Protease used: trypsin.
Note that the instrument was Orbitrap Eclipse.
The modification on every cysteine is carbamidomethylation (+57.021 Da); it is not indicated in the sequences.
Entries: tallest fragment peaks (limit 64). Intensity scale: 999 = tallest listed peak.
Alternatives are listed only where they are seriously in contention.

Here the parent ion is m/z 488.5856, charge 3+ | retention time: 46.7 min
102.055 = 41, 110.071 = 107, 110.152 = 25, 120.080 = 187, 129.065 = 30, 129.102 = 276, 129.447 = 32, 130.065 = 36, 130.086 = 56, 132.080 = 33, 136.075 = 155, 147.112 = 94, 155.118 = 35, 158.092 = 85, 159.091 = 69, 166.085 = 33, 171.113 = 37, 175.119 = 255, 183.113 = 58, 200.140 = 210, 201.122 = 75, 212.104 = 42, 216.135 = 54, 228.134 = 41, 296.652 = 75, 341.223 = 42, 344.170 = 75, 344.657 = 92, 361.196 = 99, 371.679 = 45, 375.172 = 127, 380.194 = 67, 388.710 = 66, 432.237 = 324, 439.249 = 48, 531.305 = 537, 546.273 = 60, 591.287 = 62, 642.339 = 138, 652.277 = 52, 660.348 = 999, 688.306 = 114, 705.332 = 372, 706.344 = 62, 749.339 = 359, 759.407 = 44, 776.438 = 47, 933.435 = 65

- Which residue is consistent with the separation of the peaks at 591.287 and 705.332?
  The separation is 114.045, consistent with asparagine (N) at residue mass 114.043.

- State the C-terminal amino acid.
  R, that is, arginine.

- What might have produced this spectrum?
  SKGFGNNVEVAWR
Match probability: 0.99
Other possibilities: nothing close

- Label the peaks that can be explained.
  imm. E (102.055), imm. F (120.080), y1-NH3 (158.092), imm. W (159.091), internal VA (171.113), y1 (175.119), b2 (216.135), y2-NH3 (344.170), b7-NH3++ (344.657), y2 (361.196), y3 (432.237), y4 (531.305), b6 (591.287), y5-H2O (642.339), y5 (660.348), b7-NH3 (688.306), b7 (705.332), y6 (759.407), b9 (933.435)

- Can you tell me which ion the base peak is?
  Assignment for m/z 660.348: y5, i.e. the last 5 residues (EVAWR), charge 1+.

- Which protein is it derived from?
  Micronemal protein 1 (MIC1, O00834), residues 166 to 178.

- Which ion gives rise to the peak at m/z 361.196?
  The ion observed at m/z 361.196 is y2. It represents the last 2 residues (WR), charge 1+.

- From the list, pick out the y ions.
  y1, y2, y3, y4, y5 and y6.